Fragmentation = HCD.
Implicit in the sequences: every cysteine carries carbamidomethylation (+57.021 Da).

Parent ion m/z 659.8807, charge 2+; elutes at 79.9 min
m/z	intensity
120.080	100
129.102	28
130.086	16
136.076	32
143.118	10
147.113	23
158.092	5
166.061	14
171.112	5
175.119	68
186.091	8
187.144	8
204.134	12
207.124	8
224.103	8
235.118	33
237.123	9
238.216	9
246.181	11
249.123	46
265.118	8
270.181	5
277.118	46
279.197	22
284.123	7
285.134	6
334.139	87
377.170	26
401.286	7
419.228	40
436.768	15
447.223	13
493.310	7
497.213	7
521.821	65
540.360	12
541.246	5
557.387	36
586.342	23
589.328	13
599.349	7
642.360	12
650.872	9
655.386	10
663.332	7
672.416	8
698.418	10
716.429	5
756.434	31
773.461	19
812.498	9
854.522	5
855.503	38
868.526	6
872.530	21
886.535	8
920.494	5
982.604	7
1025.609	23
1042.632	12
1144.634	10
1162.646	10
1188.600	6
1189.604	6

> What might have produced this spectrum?
FEGIVTDLIRR
Posterior probability: 0.99

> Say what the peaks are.
120.080 -> Imm-F, 143.118 -> internal-GI-CO, 158.092 -> y1-NH3, 171.112 -> internal-GI, 175.119 -> y1, 249.123 -> a2, 270.181 -> internal-GIV, 277.118 -> b2, 334.139 -> b3, 419.228 -> a4, 436.768 -> y7^2, 447.223 -> b4, 493.310 -> y8^2, 521.821 -> y9^2, 540.360 -> y4-NH3, 557.387 -> y4, 586.342 -> y10^2, 650.872 -> precursor-H2O^2, 655.386 -> y5-NH3, 672.416 -> y5, 756.434 -> y6-NH3, 773.461 -> y6, 854.522 -> y7-H2O, 855.503 -> y7-NH3, 872.530 -> y7, 1025.609 -> y9-NH3, 1042.632 -> y9, 1144.634 -> b10

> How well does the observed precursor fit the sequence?
The theoretical value, m/z 659.8775, yields a relative error of +4.8 ppm.